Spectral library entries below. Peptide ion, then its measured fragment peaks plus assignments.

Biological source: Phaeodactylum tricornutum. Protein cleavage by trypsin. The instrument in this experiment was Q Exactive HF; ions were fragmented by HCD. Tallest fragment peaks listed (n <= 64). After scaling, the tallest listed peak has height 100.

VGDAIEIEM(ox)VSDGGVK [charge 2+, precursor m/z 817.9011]
pk 101.071 13
pk 110.072 14
pk 120.081 26
pk 127.086 15
pk 129.102 78 "a2"
pk 130.086 32 "y1-NH3"
pk 136.076 29
pk 147.112 45 "y1"
pk 157.097 27 "b2"
pk 157.133 13
pk 171.149 61
pk 175.119 49
pk 183.149 14
pk 185.129 29
pk 187.107 16
pk 197.129 29
pk 199.144 27
pk 201.124 25
pk 205.061 30
pk 211.107 17
pk 212.103 42
pk 213.087 15
pk 215.140 14
pk 223.072 30
pk 229.119 28
pk 237.089 26
pk 241.082 15
pk 243.135 35
pk 244.092 33 "GDA internal"
pk 246.156 32
pk 272.123 98 "b3"
pk 298.140 14
pk 300.156 44 "DAI internal"
pk 315.166 56 "a4"
pk 320.089 36
pk 338.098 16
pk 343.159 75 "b4"
pk 356.109 40
pk 357.180 25
pk 359.139 14
pk 360.224 53 "y4"
pk 367.161 15
pk 374.119 100
pk 428.253 12
pk 430.278 16
pk 448.184 51
pk 562.286 36 "y6"
pk 661.348 13 "y7"
pk 717.420 15
pk 744.390 13 "y8-CH4SO"
pk 845.480 67
pk 873.433 36 "y9-CH4SO"
pk 937.429 15 "y9"
pk 944.535 34
pk 945.555 15
pk 986.518 38 "y10-CH4SO"
pk 987.509 14
pk 1046.533 31
pk 1050.523 29 "y10"
pk 1059.586 52
pk 1060.575 31
pk 1115.561 45 "y11-CH4SO"
pk 1160.624 88
pk 1179.553 15 "y11"
Match confidence: secure, 99%

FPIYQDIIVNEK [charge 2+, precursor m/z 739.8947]
pk 120.081 100 "immonium F"
pk 129.102 11 "y1-H2O"
pk 130.065 10
pk 130.086 9 "y1-NH3"
pk 136.075 26 "immonium Y"
pk 141.066 4
pk 147.113 24 "y1"
pk 159.077 10
pk 159.091 5
pk 175.119 8
pk 177.102 18
pk 183.149 51
pk 198.087 33
pk 205.096 5
pk 211.144 31
pk 214.118 7
pk 216.098 6
pk 217.134 37 "a2"
pk 242.127 5
pk 244.092 8
pk 245.127 42 "b2"
pk 255.145 8
pk 258.144 11 "y2-H2O"
pk 259.144 18
pk 261.120 5
pk 270.123 6
pk 272.171 18
pk 276.154 10 "y2"
pk 299.061 9
pk 302.173 6
pk 302.203 7
pk 306.126 10
pk 317.161 18
pk 334.121 17
pk 335.170 23
pk 357.175 7 "QDI internal"
pk 358.211 7 "b3"
pk 359.028 5
pk 363.165 6
pk 373.172 8 "y3-NH3"
pk 373.222 5
pk 390.198 40 "y3"
pk 407.155 19 "YQD internal"
pk 453.232 6
pk 489.267 30 "y4"
pk 492.244 6
pk 520.238 11 "IYQD internal"
pk 600.307 9
pk 602.352 10 "y5"
pk 612.268 5
pk 617.345 52
pk 633.322 6
pk 730.424 33
pk 830.451 6 "y7"
pk 847.912 5
pk 859.481 13
pk 941.488 7 "y8-NH3"
pk 946.493 46
pk 958.525 6 "y8"
pk 1001.460 15
pk 1017.537 74
pk 1116.598 28
pk 1121.577 23 "y9"
pk 1249.642 5
Match confidence: probable, 90%